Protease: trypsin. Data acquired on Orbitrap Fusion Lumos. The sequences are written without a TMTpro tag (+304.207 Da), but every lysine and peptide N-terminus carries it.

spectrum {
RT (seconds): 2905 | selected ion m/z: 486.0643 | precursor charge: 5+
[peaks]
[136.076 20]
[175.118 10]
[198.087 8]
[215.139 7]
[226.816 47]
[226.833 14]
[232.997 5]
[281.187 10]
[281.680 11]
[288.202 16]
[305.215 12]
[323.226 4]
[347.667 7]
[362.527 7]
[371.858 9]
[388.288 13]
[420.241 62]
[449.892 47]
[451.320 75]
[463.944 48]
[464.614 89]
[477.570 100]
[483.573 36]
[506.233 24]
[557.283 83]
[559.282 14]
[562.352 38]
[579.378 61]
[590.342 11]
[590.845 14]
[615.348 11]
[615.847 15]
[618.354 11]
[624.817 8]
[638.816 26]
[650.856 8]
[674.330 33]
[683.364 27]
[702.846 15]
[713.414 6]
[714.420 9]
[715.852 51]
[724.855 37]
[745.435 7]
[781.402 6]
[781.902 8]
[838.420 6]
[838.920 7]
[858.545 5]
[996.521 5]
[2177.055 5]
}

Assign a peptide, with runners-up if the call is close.
DLRDGDHYATLNTAQK
Probability: 99%

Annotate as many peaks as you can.
136.076 is immonium Y, 215.139 is int. TL, 281.680 is y2-NH3^2+, 305.215 is cleaved tag, 371.858 is b7^3+, 420.241 is b1, 449.892 is b9^3+, 451.320 is y1, 483.573 is b10^3+, 557.283 is b7^2+, 559.282 is b12^3+, 562.352 is y2-NH3, 579.378 is y2, 638.816 is b8^2+, 674.330 is b9^2+, 715.852 is b10-H2O^2+, 724.855 is b10^2+, 781.402 is b11^2+, 781.902 is b11^2+ 13C, 838.420 is b12^2+, 838.920 is b12^2+ 13C

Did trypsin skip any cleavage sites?
Missed after R3; count 1.

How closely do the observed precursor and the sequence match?
The deviation from the calculated m/z of 486.0642 is +0.2 ppm.

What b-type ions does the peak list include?
b1, b7, b8, b9, b10, b11 and b12.

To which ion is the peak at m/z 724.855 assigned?
m/z 724.855 represents b10^2+, namely the first 10 residues (DLRDGDHYAT), charge 2+.